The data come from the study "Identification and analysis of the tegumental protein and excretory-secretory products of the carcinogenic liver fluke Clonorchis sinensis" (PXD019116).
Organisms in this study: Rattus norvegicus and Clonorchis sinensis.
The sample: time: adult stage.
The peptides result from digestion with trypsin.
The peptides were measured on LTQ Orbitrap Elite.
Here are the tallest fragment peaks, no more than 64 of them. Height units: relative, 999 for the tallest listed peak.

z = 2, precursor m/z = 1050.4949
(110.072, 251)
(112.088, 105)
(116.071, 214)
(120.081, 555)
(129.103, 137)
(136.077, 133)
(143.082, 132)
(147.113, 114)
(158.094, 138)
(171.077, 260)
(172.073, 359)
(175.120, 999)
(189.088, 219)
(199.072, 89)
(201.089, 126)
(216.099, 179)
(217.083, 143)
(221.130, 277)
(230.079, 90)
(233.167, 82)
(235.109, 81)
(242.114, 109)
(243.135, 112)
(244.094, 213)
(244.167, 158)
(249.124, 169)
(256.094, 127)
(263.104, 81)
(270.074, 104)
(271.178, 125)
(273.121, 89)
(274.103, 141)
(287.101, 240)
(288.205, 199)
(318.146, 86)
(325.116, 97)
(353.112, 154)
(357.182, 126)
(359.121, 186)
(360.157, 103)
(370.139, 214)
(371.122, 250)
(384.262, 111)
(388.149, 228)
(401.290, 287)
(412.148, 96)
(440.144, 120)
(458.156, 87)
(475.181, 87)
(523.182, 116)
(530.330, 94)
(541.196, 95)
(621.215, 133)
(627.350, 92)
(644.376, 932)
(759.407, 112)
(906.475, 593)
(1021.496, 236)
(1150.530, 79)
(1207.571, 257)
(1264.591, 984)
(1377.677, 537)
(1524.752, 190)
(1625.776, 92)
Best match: STNGDTFLGGEDFDNELLR (99%)
Modified residues: none
Calculated mass: 2098.9443 Da
Precursor mass error: +14.7 ppm
Explained intensity: 78%
Bonds covered: 16 of 18
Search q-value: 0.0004
Order not fixed by the main ion series: S1-T2, N3-G4
Peak labels: y1 (175.12), y11 (1264.59), y5 (644.38), y7 (906.48), F immonium (120.08), y12 (1377.68), internal NG (172.07), y3 (401.29), internal TF-CO (221.13), b2-H2O (171.08), y10 (1207.57), internal NGD (287.10), y8 (1021.50), internal TNGD (388.15), b2 (189.09), internal NE (244.09), y2 (288.21), y13 (1524.75), internal DNE (359.12), internal TN (216.10), internal TF (249.12), internal DT (217.08), internal GDT (274.10), y1-NH3 (158.09), internal GDT-H2O (256.09), internal NEL (357.18), y2-NH3 (271.18), internal EL (243.14), y6 (759.41), y3-NH3 (384.26), R-NH3 immonium (112.09), b4 (360.16), y4 (530.33), y5-NH3 (627.35), y14 (1625.78), internal DN (230.08), internal DT-H2O (199.07), internal TNG (273.12), b5-NH3 (458.16), b5 (475.18), internal DF-CO (235.11), internal DF (263.10), y9 (1150.53)